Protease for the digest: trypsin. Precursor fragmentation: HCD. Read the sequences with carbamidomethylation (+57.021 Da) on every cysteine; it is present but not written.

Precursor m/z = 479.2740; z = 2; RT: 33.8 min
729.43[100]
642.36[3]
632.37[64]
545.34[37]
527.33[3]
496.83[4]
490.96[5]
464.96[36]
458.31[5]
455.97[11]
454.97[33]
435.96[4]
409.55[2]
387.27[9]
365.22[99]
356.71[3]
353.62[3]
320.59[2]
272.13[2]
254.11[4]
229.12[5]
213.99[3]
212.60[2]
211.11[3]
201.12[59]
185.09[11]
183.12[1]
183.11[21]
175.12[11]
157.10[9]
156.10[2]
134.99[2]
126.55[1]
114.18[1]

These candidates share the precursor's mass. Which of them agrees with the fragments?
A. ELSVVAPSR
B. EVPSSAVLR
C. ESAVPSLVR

Choice B, EVPSSAVLR. Per candidate, the matched b and y ions number 1 for A, 8 for B and 2 for C.

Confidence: 99%
Identified fragments: y1 (175.12), y3 (387.27), y4 (458.31), y5 (545.34), y6 (632.37), y7 (729.43), y7++ (365.22), b2 (229.12), y5-H2O (527.33), b2-H2O (211.11), a2 (201.12), internal PS-CO (157.10), internal PS (185.09), internal PSS-H2O (254.11), internal PSS (272.13)